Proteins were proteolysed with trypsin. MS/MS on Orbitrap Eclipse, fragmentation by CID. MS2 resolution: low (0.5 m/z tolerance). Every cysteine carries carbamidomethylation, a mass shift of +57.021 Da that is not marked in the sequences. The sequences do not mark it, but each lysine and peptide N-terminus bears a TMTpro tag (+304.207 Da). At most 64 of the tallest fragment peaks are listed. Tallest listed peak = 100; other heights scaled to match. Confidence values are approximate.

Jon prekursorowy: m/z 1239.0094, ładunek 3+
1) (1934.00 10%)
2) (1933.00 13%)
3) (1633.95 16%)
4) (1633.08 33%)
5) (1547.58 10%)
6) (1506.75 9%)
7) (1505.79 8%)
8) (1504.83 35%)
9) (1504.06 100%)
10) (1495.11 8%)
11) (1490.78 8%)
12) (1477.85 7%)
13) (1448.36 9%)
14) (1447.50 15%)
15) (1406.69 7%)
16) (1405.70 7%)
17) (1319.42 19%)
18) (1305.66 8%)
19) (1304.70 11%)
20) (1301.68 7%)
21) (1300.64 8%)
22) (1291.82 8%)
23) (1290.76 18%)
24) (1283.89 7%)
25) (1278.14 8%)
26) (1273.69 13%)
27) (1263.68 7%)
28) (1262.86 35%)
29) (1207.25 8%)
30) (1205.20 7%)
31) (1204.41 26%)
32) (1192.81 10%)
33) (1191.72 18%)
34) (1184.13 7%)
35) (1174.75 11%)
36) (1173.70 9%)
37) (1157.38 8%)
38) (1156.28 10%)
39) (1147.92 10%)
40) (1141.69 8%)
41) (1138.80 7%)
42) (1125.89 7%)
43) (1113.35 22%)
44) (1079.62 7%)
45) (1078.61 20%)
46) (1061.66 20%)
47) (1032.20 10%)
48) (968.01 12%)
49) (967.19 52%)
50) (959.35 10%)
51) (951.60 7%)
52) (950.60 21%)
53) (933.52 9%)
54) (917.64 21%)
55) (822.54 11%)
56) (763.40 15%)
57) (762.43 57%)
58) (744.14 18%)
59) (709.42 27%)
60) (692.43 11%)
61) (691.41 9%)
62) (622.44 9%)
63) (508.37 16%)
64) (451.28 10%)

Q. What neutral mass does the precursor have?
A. Evaluating 3 × (m/z − 1.00728) gives 3714.006 Da.

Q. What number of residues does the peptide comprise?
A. Number of residues: 29.

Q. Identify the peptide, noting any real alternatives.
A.
1. VGETAPPNAYTVTDLVEYSIVIQQLSNGK [very high]

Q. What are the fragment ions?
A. 451.28 (y1); 508.37 (y2); 622.44 (y3); 691.41 (b4); 692.43 (y4-NH3); 709.42 (y4); 762.43 (b5); 763.40 (b5 isotope); 822.54 (y5); 917.64 (b15++); 933.52 (y6-NH3); 950.60 (y6); 951.60 (y6 isotope); 967.19 (b16++); 1061.66 (y7-NH3); 1078.61 (y7); 1079.62 (y7 isotope); 1113.35 (b18++); 1141.69 (b9); 1173.70 (y8-H2O); 1174.75 (y8-NH3); 1191.72 (y8); 1192.81 (y8 isotope); 1204.41 (b20-H2O++); 1262.86 (b21++); 1273.69 (y9-NH3); 1290.76 (y9); 1291.82 (y9 isotope); 1304.70 (b10); 1305.66 (b10 isotope); 1319.42 (b22++); 1405.70 (b11); 1406.69 (b11 isotope); 1447.50 (b24++); 1490.78 (y11); 1504.06 (b25++); 1547.58 (b26++); 1633.08 (b28++); 1933.00 (b16); 1934.00 (b16 isotope)

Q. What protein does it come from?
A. Dolichyl-diphosphooligosaccharide--protein glycosyltransferase 48 kDa subunit (DDOST, P39656), residues 316 to 344.